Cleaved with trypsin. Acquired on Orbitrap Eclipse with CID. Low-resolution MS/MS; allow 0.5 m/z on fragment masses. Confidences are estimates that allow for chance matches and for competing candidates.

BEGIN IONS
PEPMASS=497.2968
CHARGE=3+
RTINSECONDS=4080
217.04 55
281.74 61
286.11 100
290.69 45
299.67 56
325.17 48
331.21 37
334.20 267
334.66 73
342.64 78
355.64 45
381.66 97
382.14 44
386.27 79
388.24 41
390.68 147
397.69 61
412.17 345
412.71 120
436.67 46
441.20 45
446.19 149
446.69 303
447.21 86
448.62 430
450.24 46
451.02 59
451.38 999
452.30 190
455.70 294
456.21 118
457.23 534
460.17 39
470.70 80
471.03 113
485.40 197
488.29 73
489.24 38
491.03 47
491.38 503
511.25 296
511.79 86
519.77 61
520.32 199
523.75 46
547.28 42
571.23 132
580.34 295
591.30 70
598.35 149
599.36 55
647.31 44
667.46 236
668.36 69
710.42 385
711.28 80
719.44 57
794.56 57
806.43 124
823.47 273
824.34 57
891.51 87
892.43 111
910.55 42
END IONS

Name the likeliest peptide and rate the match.
(+304.21)-ELYLSEK(+304.21)
Match confidence: almost certain

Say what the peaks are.
451.38,y1
580.34,y2
290.69,y2^2
667.46,y3
334.20,y3^2
390.68,y4^2
547.28,b2
710.42,b3
823.47,b4
412.17,b4^2
910.55,b5
455.70,b5^2
446.69,b5-18^2
511.25,b6-18^2
491.38,precursor-18^3
452.30,y1 M+1
668.36,y3 M+1
711.28,b3 M+1
824.34,b4 M+1

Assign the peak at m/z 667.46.
m/z 667.46 = y3; the last 3 residues (SEK), charge 1+.

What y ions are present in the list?
y1, y2, y3 and y4.

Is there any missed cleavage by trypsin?
Count: 0.